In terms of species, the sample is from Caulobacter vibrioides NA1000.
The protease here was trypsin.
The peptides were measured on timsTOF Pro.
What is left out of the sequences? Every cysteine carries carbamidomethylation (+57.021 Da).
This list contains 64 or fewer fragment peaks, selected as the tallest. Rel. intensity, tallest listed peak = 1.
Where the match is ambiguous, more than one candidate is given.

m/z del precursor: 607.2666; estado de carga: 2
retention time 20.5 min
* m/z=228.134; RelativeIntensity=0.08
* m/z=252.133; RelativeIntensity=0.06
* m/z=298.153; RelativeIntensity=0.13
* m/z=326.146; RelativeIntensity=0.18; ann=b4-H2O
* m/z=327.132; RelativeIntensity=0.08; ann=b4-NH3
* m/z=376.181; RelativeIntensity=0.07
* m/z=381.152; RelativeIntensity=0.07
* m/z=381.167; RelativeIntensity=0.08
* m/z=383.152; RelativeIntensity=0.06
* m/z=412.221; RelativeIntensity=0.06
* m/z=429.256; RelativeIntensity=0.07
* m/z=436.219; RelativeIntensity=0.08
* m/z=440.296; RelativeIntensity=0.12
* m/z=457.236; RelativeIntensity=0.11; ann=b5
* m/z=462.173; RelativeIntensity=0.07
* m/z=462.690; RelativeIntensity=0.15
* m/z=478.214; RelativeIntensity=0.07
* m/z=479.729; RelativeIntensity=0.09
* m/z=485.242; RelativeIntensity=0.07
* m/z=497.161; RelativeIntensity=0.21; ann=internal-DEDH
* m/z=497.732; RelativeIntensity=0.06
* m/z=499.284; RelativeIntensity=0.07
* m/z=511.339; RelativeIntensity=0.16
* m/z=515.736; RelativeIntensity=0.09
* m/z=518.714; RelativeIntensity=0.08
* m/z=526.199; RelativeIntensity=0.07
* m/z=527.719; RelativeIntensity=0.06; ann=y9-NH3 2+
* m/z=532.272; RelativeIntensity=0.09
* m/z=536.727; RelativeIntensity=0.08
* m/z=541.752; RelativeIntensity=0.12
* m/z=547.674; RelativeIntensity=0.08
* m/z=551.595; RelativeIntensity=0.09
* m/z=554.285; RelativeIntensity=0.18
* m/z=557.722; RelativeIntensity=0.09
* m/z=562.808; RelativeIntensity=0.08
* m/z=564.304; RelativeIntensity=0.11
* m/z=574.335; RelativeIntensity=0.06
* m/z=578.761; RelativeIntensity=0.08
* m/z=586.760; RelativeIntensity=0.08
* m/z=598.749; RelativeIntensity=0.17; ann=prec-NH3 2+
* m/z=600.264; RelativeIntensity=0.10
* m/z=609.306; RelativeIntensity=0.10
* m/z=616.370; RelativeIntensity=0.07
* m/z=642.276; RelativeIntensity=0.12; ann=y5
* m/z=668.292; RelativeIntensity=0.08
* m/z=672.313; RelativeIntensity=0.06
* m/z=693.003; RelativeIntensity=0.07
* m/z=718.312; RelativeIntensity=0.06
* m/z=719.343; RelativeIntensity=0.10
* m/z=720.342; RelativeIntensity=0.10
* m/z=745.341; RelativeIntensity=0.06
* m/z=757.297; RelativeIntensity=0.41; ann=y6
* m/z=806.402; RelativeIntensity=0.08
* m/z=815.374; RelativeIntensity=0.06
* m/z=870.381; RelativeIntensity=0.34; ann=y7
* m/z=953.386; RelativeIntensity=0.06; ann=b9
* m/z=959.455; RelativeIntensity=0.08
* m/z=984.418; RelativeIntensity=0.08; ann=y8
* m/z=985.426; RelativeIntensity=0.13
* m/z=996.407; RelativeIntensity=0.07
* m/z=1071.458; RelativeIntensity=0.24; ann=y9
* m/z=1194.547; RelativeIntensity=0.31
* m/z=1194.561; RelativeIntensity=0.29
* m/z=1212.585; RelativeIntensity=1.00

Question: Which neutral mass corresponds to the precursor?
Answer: By the relation M = (m/z − 1.00728) × 2, M is 1212.519 Da.

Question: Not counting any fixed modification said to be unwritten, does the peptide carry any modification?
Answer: No, none to report.

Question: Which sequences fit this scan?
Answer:
  AASNIDEDHLE [0.99]

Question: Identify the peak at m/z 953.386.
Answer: The peak at m/z 953.386 is the ion b9, which here means the first 9 residues (AASNIDEDH), charge 1+.